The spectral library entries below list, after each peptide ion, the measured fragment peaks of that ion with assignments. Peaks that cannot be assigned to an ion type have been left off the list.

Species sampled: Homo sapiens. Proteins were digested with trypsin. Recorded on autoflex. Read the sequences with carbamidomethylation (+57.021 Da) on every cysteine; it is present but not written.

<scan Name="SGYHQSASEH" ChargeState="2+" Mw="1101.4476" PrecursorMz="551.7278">
<mz_array>285.114 372.151 398.165 443.184 479.701 499.204 512.209 530.221 542.718 543.228 555.223 573.240 640.274 641.248 658.271 731.308 795.353 800.335 919.387 929.374 947.400</mz_array>
<intensity_array>24 26 37 35 18 32 9 13 21 100 16 67 18 15 81 28 16 13 23 9 20</intensity_array>
<label>"y2" "y3" "y7++" "y4" "y8++" "y9-H2O++" "y5-H2O" "y5" "precursor-H2O++" "precursor-NH3++" "b5-H2O" "b5" "y6-H2O" "y6-NH3" "y6" "b7" "y7" "b8-H2O" "a9" "b9-H2O" "b9"</label>
</scan>
Confidence in the match: 99%

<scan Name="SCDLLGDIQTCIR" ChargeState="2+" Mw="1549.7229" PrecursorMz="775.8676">
<mz_array>220.071 342.199 363.094 389.146 448.187 458.165 476.177 549.280 589.265 677.335 761.307 766.861 790.426 905.446 962.470 1057.533 1075.554 1303.664 1304.666</mz_array>
<intensity_array>6 6 50 10 13 5 32 20 14 14 10 7 7 20 100 9 61 7 7</intensity_array>
<label>"a2" "internal DLL" "b3" "internal CDL" "a4" "b4-H2O" "b4" "y4" "b5" "y5" "b7" "precursor-H2O++" "y6" "y7" "y8" "y9-H2O" "y9" "y11" "y11 13C"</label>
</scan>
Confidence in the match: 99%

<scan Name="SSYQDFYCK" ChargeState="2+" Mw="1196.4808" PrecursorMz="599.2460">
<mz_array>307.143 470.208 617.274 715.272 732.299 842.342 843.331 860.360 1023.424</mz_array>
<intensity_array>32 15 40 7 92 11 42 100 17</intensity_array>
<label>"y2" "y3" "y4" "y5-NH3" "y5" "y6-H2O" "y6-NH3" "y6" "y7"</label>
</scan>
Confidence in the match: 99%